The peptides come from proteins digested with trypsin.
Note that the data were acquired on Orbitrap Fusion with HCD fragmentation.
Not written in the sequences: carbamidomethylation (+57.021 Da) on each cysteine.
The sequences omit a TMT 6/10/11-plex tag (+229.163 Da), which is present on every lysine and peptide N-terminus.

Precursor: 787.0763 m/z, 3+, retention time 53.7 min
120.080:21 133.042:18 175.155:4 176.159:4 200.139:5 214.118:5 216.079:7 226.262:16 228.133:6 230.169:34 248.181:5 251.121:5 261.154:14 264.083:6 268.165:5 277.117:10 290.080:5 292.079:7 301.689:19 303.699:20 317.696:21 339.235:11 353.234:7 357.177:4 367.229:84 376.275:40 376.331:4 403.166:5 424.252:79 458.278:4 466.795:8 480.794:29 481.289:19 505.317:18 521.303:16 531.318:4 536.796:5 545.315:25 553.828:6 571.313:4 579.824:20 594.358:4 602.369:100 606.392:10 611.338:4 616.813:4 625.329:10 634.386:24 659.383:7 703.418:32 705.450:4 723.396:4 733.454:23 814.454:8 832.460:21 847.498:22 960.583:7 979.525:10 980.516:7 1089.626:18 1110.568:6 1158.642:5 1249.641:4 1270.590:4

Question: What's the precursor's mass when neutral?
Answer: It is 2358.207 Da, since (m/z − 1.00728) × 3 gives that value.

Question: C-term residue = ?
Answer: The residue is lysine (K).

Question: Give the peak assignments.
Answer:
120.080: imm F
133.042: imm C(cam)
200.139: internal NL-CO
214.118: internal VN
228.133: internal NL
230.169: cleaved tag
261.154: b3 2+
264.083: internal CM-CO
268.165: internal PGI
277.117: internal FE
290.080: internal EC
292.079: internal CM
301.689: y3 2+
317.696: b4 2+
339.235: a1
357.177: internal NLE
367.229: b1
376.275: y1
403.166: internal LEC
424.252: b6 2+
480.794: b7 2+
505.317: y2
521.303: b3
545.315: b8 2+
594.358: internal PGIVNL
602.369: y3
606.392: a4
616.813: b9-NH3 2+
625.329: b9 2+
634.386: b4
703.418: y4
733.454: b5
814.454: y5-H2O
832.460: y5
847.498: b6
960.583: b7
979.525: y6
1089.626: b8
1110.568: y7
1249.641: b9
1270.590: y8

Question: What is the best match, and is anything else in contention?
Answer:
#1 HPGIVNLECMFETPEK - 99%